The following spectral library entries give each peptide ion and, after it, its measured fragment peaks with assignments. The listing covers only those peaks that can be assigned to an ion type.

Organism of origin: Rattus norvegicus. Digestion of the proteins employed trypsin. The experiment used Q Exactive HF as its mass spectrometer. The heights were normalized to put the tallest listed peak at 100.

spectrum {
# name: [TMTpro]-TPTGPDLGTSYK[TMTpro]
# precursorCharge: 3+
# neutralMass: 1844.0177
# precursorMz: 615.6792
136.076 -> 17 immonium Y
155.082 -> 6 GP internal
213.087 -> 32 PD internal
270.109 -> 31 GPD internal
305.215 -> 27 intact tag
378.267 -> 6 a(1)
406.262 -> 79 b(1)
451.320 -> 83 y(1)
468.210 -> 14 PTGPD internal
576.367 -> 7 a(3)
586.353 -> 14 b(3)-H2O
604.363 -> 51 b(3)
643.374 -> 18 b(4)-H2O
661.385 -> 62 b(4)
701.416 -> 37 y(3)
802.464 -> 14 y(4)
841.475 -> 31 y(5)-H2O
855.453 -> 21 b(6)-H2O
859.483 -> 23 y(5)
873.464 -> 100 b(6)
986.549 -> 12 b(7)
1043.574 -> 5 b(8)
}
P(correct): 99%

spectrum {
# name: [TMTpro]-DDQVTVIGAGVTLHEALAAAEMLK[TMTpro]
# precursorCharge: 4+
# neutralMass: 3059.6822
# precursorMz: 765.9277
110.071 -> 4 immonium H
115.087 -> 4 AA-CO internal
143.082 -> 6 AA internal
201.087 -> 6 EA internal
272.124 -> 3 AAE internal
305.215 -> 4 intact tag
451.320 -> 87 y(1)
535.268 -> 7 b(2)
564.404 -> 64 y(2)
663.327 -> 23 b(3)
695.445 -> 31 y(3)
762.395 -> 22 b(4)
806.477 -> 3 y(4)-H2O
824.488 -> 15 y(4)
845.432 -> 56 b(5)-H2O
863.443 -> 35 b(5)
895.524 -> 8 y(5)
944.501 -> 41 b(6)-H2O
962.514 -> 39 b(6)
966.562 -> 5 y(6)
1037.598 -> 4 y(7)
1075.595 -> 22 b(7)
1132.617 -> 16 b(8)
1203.656 -> 11 b(9)
1221.724 -> 3 y(9)
1260.676 -> 6 b(10)
1359.745 -> 6 b(11)
1460.792 -> 4 b(12)
1487.825 -> 3 y(11)
1555.864 -> 4 b(13)-H2O
1573.877 -> 3 b(13)
1710.934 -> 13 b(14)
1811.988 -> 5 a(15)
1839.977 -> 41 b(15)
1883.021 -> 3 a(16)
1893.005 -> 4 b(16)-H2O
1911.015 -> 100 b(16)
1986.103 -> 6 y(17)
1996.104 -> 8 a(17)
2006.084 -> 3 b(17)-H2O
2024.099 -> 67 b(17)
2095.136 -> 59 b(18)
2099.187 -> 3 y(18)
2166.174 -> 30 b(19)
2237.211 -> 14 b(20)
2366.253 -> 24 b(21)
}
P(correct): 99%

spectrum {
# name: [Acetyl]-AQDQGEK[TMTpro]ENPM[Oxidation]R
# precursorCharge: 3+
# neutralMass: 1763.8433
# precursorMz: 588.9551
114.055 -> 53 b(1)
175.119 -> 27 y(1)
210.107 -> 6 y(3)++
214.119 -> 7 a(2)
242.114 -> 35 b(2)
305.215 -> 17 intact tag
355.209 -> 46 y(3)-CH4SO
357.141 -> 13 b(3)
372.151 -> 7 QDQ internal
402.181 -> 6 y(3)-NH3
419.208 -> 51 y(3)
469.253 -> 27 y(4)-CH4SO
533.250 -> 17 y(4)
542.222 -> 5 b(5)
598.295 -> 22 y(5)-CH4SO
612.323 -> 6 y(7)++
619.375 -> 10 GEK[TMTpro] internal
662.293 -> 14 y(5)
676.395 -> 5 K[TMTpro]EN internal
748.416 -> 9 GEK[TMTpro]E internal
1030.598 -> 28 y(6)-CH4SO
1094.597 -> 22 y(6)
1159.641 -> 15 y(7)-CH4SO
1216.661 -> 100 y(8)-CH4SO
1280.660 -> 47 y(8)
1344.719 -> 34 y(9)-CH4SO
1391.698 -> 12 y(9)-NH3
1408.721 -> 16 y(9)
1459.745 -> 70 y(10)-CH4SO
1523.747 -> 24 y(10)
}
P(correct): 99%

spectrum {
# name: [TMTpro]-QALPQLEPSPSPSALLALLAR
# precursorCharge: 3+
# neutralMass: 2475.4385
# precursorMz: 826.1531
157.097 -> 10 PS-CO internal
167.081 -> 3 PS-H2O internal
175.119 -> 3 y(1)
185.092 -> 12 PS internal
198.124 -> 4 PQ-CO internal
226.118 -> 25 PQ internal
243.134 -> 2 LE internal
246.156 -> 2 y(2)
256.129 -> 2 PSA internal
339.203 -> 9 LPQ internal
359.240 -> 2 y(3)
369.177 -> 3 PSPS internal
369.213 -> 2 PSAL internal
433.273 -> 10 b(1)
468.245 -> 8 PQLE internal
472.324 -> 3 y(4)
476.315 -> 2 a(2)
504.310 -> 35 b(2)
543.361 -> 7 y(5)
553.334 -> 1 PSALLA internal
589.399 -> 9 a(3)
617.394 -> 100 b(3)
656.445 -> 9 y(6)
714.446 -> 4 b(4)
769.529 -> 8 y(7)
814.510 -> 3 a(5)
840.566 -> 6 y(8)
842.505 -> 30 b(5)
927.597 -> 11 y(9)
955.589 -> 10 b(6)
1024.651 -> 49 y(10)
1056.636 -> 2 a(7)
1084.632 -> 17 b(7)
1111.683 -> 12 y(11)
1208.736 -> 40 y(12)
1268.718 -> 1 b(9)
1295.768 -> 12 y(13)
1374.806 -> 7 y(14)-H2O
1392.821 -> 90 y(14)
1503.852 -> 2 y(15)-H2O
1521.863 -> 5 y(15)
1634.947 -> 2 y(16)
}
P(correct): 99%

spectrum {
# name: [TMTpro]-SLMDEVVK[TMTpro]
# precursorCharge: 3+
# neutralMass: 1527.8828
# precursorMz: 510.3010
171.149 -> 5 VV-CO internal
199.144 -> 1 VV internal
201.123 -> 2 EV-CO internal
217.082 -> 3 DE-CO internal
227.066 -> 1 DE-H2O internal
229.118 -> 1 EV internal
245.077 -> 17 DE internal
247.075 -> 6 MD internal
305.214 -> 7 intact tag
364.252 -> 1 a(1)
376.117 -> 2 MDE internal
392.247 -> 17 b(1)
451.320 -> 93 y(1)
477.336 -> 6 a(2)
487.320 -> 5 b(2)-H2O
505.330 -> 45 b(2)
550.388 -> 89 y(2)
608.376 -> 4 a(3)
636.371 -> 33 b(3)
649.457 -> 10 y(3)
733.388 -> 1 b(4)-H2O
751.398 -> 92 b(4)
778.500 -> 1 y(4)
852.445 -> 20 a(5)
862.431 -> 2 b(5)-H2O
880.440 -> 100 b(5)
893.526 -> 1 y(5)
951.515 -> 3 a(6)
979.509 -> 10 b(6)
}
P(correct): 99%

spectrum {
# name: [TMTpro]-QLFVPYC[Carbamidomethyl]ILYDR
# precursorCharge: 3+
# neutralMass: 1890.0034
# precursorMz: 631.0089
120.081 -> 80 immonium F
136.076 -> 11 immonium Y
158.092 -> 2 y(1)-NH3
175.119 -> 23 y(1)
233.128 -> 22 PY-CO internal
246.127 -> 5 C[Carbamidomethyl]I-CO internal
261.123 -> 11 PY internal
273.119 -> 3 y(2)-NH3
274.122 -> 4 C[Carbamidomethyl]I internal
290.146 -> 3 y(2)
305.215 -> 7 intact tag
324.101 -> 3 YC[Carbamidomethyl] internal
387.206 -> 2 C[Carbamidomethyl]IL internal
405.278 -> 4 a(1)
421.154 -> 16 PYC[Carbamidomethyl] internal
433.273 -> 47 b(1)
436.182 -> 5 y(3)-NH3
453.209 -> 9 y(3)
518.362 -> 8 a(2)
534.238 -> 6 PYC[Carbamidomethyl]I internal
546.357 -> 83 b(2)
549.266 -> 2 y(4)-NH3
566.293 -> 17 y(4)
647.323 -> 3 PYC[Carbamidomethyl]IL internal
665.431 -> 17 a(3)
679.377 -> 18 y(5)
693.426 -> 81 b(3)
764.501 -> 7 a(4)
792.494 -> 27 b(4)
839.407 -> 44 y(6)
1002.471 -> 34 y(7)
1082.499 -> 3 y(8)-NH3
1099.524 -> 100 y(8)
1198.593 -> 5 y(9)
}
P(correct): 99%